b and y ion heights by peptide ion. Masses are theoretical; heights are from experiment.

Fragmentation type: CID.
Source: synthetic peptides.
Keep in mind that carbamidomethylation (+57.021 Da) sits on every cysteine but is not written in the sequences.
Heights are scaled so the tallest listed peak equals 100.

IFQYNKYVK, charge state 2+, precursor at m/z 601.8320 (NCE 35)
246.181 9 y2
261.160 24 b2
269.173 1 y4++
326.195 6 y5++
389.218 20 b3
397.713 4 b6++
407.727 6 y6++
409.245 16 y3
471.756 66 y7++
479.245 5 b7++
528.779 13 b8++
537.340 23 y4
545.290 100 y8++
552.282 22 b4
651.382 32 y5
666.325 10 b5
794.420 11 b6
814.446 90 y6
942.504 78 y7
957.483 25 b7
1056.551 41 b8
1089.573 8 y8

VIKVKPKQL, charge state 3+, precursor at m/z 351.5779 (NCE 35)
132.102 2 y1
213.160 8 b2
220.665 2 b4++
243.158 10 y4++
260.160 2 y2
284.713 6 b5++
307.205 1 y5++
333.239 2 b6++
341.255 2 b3
356.739 4 y6++
397.287 7 b7++
420.787 100 y7++
440.323 3 b4
461.316 10 b8++
477.329 45 y8++
485.308 17 y4
568.418 1 b5
613.403 1 y5
712.472 4 y6

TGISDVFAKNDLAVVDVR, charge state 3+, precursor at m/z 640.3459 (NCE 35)
244.645 1 y4++
272.160 7 b3
274.187 33 y2
294.179 3 y5++
329.698 2 y6++
359.193 5 b4
386.240 4 y7++
389.214 24 y3
443.753 3 y8++
460.248 3 b9++
474.219 9 b5
488.283 63 y4
500.775 5 y9++
517.269 6 b10++
564.822 14 y10++
573.288 31 b6
574.783 21 b11++
587.351 96 y5
600.341 18 y11++
631.325 42 b12++
658.388 100 y6
666.843 20 b13++
673.875 24 y12++
716.378 19 b14++
720.356 21 b7
723.409 11 y13++
765.912 12 b15++
771.472 13 y7
780.923 11 y14++
791.393 27 b8
823.425 21 b16++
824.439 54 y15++
872.959 6 b17++
880.981 21 y16++
886.499 13 y8
909.491 6 y17++
919.488 2 b9
1033.531 4 b10
1148.558 3 b11
1261.642 2 b12
1332.679 1 b13

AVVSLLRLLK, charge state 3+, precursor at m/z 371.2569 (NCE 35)
171.113 47 b2
270.181 4 b3
378.279 2 y6++
421.795 42 y7++
471.329 100 y8++
520.863 9 y9++

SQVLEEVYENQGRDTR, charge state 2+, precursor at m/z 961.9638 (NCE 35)
276.167 13 y2
315.166 3 b3
391.194 3 y3
428.250 2 b4
488.234 2 y8++
557.293 4 b5
604.316 2 y5
619.300 17 y10++
683.821 8 y11++
686.336 10 b6
748.342 6 y12++
766.871 4 b13++
785.404 4 b7
804.884 6 y13++
846.418 19 y7
854.418 9 y14++
874.908 1 b15++
918.448 11 y15++
948.467 6 b8
975.460 1 y8
1138.524 3 y9
1237.592 2 y10
1532.734 4 b13
1647.761 100 b14
1748.809 1 b15

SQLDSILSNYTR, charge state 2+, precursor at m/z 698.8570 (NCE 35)
216.098 14 b2
276.167 7 y2
329.182 9 b3
439.230 19 y3
444.209 12 b4
531.241 12 b5
534.770 2 y9++
553.273 36 y4
591.312 21 y10++
640.305 100 y5
644.325 31 b6
655.341 4 y11++
753.389 95 y6
757.409 39 b7
844.441 17 b8
866.473 19 y7
953.505 28 y8
958.484 8 b9
1068.532 39 y9
1121.547 10 b10
1181.616 43 y10
1222.595 6 b11

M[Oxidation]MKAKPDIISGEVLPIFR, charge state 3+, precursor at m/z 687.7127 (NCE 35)
204.093 1 b3++
239.611 1 b4++
266.666 2 y4++
279.083 6 b2
303.659 2 b5++
322.187 3 y2
323.208 2 y5++
352.185 1 b6++
372.742 6 y6++
407.178 4 b3
409.699 8 b7++
435.271 6 y3
437.263 3 y7++
466.241 23 b8++
478.215 10 b4
509.290 30 y9++
522.783 35 b9++
532.324 100 y4
565.832 7 y10++
566.299 32 b10++
594.809 15 b11++
606.310 19 b5
622.374 14 y11++
645.408 82 y5
659.331 69 b12++
679.888 30 y12++
703.363 5 b6
708.865 51 b13++
728.414 7 y13++
744.477 46 y6
765.407 66 b14++
792.461 9 y14++
813.933 7 b15++
818.390 15 b7
827.980 9 y15++
870.475 9 b16++
873.519 30 y7
892.027 13 y16++
930.541 64 y8
931.474 45 b8
944.010 7 b17++
957.548 4 y17++
1017.573 82 y9
1044.558 13 b9
1130.657 15 y10
1131.590 15 b10
1243.741 3 y11

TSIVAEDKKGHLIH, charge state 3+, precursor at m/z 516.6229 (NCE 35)
156.077 6 y1
189.087 10 b2
269.161 2 y2
288.666 2 y5++
302.171 8 b3
352.714 5 y6++
382.245 2 y3
401.239 6 b4
416.761 36 y7++
472.277 1 b5
474.275 11 y8++
486.772 2 b9++
538.796 11 y9++
574.315 62 y10++
576.325 6 y5
583.812 2 b11++
623.849 96 y11++
640.354 2 b12++
680.391 100 y12++
696.896 52 b13++
704.420 2 y6
716.346 8 b7
723.907 30 y13++
832.515 2 y7